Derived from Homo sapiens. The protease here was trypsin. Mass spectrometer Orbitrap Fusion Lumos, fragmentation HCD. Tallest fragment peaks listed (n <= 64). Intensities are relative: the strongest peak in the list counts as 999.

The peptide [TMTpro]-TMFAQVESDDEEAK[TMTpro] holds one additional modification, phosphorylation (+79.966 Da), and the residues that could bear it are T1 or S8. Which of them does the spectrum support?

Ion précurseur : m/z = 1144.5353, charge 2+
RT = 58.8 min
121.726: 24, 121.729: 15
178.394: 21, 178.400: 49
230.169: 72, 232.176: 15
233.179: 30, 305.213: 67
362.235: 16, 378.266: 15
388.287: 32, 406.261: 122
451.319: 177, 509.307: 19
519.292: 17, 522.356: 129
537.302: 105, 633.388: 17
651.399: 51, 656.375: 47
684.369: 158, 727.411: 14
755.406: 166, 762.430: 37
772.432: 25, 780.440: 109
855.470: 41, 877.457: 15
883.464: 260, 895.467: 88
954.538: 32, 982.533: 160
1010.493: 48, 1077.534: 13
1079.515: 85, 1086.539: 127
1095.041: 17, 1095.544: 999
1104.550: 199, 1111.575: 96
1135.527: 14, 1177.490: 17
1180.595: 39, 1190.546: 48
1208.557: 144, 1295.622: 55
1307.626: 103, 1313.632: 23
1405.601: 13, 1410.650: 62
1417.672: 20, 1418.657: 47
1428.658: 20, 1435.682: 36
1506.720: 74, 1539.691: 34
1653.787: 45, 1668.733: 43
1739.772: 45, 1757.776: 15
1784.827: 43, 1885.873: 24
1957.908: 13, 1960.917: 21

The site is S8, and the peptide is written [TMTpro]-TMFAQVES[Phospho]DDEEAK[TMTpro]. Supporting ion data: b4 at 755.406, b5 at 883.464 and b6 at 982.533. Fit: S8, not T1.

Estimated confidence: secure
Matched peaks: 305.213 -> whole tag | 378.266 -> a1 | 406.261 -> b1 | 451.319 -> y1 | 509.307 -> a2 | 519.292 -> b2-H2O | 522.356 -> y2 | 537.302 -> b2 | 633.388 -> y3-H2O | 651.399 -> y3 | 656.375 -> a3 | 684.369 -> b3 | 727.411 -> a4 | 755.406 -> b4 | 762.430 -> y4-H2O | 780.440 -> y4 | 855.470 -> a5 | 877.457 -> y5-H2O | 883.464 -> b5 | 895.467 -> y5 | 954.538 -> a6 | 982.533 -> b6 | 1010.493 -> y6 | 1079.515 -> y7-H3PO4 | 1095.544 -> p-H3PO4++ | 1111.575 -> b7 | 1135.527 -> p-H2O++ | 1177.490 -> y7 | 1180.595 -> b8-H3PO4 | 1208.557 -> y8-H3PO4 | 1295.622 -> b9-H3PO4 | 1307.626 -> y9-H3PO4 | 1405.601 -> y9 | 1410.650 -> b10-H3PO4 | 1435.682 -> y10-H3PO4 | 1506.720 -> y11-H3PO4 | 1539.691 -> b11-H3PO4 | 1653.787 -> y12-H3PO4 | 1668.733 -> b12-H3PO4 | 1739.772 -> b13-H3PO4 | 1784.827 -> y13-H3PO4